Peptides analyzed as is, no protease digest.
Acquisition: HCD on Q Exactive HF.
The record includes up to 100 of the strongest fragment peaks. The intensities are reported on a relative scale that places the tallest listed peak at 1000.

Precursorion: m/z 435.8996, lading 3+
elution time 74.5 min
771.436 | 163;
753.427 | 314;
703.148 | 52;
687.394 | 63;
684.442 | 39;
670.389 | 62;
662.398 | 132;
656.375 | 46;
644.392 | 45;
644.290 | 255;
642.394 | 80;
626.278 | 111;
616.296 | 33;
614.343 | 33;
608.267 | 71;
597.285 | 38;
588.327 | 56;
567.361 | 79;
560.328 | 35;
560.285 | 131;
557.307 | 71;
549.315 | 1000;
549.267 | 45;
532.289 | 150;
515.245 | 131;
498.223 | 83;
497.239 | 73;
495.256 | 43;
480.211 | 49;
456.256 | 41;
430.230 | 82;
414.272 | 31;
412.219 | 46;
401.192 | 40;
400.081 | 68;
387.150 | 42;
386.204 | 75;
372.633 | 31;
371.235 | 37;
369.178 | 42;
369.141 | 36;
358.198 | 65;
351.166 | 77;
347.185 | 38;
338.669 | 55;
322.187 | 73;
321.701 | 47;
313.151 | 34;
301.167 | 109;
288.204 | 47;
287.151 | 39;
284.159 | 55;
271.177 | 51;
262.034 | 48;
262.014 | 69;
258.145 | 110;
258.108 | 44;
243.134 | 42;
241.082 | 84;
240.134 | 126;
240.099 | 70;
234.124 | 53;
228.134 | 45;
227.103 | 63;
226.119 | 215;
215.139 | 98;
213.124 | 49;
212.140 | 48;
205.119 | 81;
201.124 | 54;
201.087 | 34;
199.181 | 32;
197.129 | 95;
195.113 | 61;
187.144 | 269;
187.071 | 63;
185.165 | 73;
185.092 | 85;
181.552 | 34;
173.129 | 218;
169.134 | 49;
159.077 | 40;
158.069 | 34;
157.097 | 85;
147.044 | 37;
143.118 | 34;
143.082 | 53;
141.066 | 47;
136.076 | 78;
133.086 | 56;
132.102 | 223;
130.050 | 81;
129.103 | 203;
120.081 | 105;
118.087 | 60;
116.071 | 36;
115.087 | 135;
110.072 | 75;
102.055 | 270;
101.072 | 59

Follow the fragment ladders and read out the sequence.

The precursor at m/z 435.8996, charge 3+, has a neutral mass of 1304.677 Da.

The y series is read from the C-terminus and starts from water plus a proton (19.018):
y1 132.102: +113.084 = L/I
y2 288.204: +156.102 = R
y4 549.315: +261.111 = a gap that may be F + N (this step gives no order)
y5 662.398: +113.083 = L/I
Between the last y ion and the whole peptide (MH+): 643.29 = residues not identified by this step

b-ion ladder, read starting at the N-terminus, from a single proton (1.007):
b2 258.145: +257.138 = a gap that may be E + K, or R + T (this step gives no order)
b3 386.204: +128.059 = Q
b4 515.245: +129.041 = E
b5 644.290: +129.045 = E

That gives [257.138]QEEL[261.111]RL; these steps do not settle the rest. Leu and Ile weigh the same, so both are written L.

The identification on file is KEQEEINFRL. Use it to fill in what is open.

Gap 257.138 -> KE (257.138)
Gap 261.111 -> NF (261.111)
The whole peptide comes to 1304.672 Da, against 1304.677 measured.

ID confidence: 0.99
What each peak is:
132.102: y1
288.204: y2
549.315: y4
662.398: y5
258.145: b2
386.204: b3
515.245: b4
644.290: b5
271.177: y2-NH3
532.289: y4-NH3
240.134: b2-H2O
369.178: b3-NH3
185.092: b3-NH3++
497.239: b4-H2O
498.223: b4-NH3
626.278: b5-H2O
616.296: a5
369.141: internal EQE-H2O
387.150: internal EQE
101.072: Q immonium
102.055: E immonium
120.081: F immonium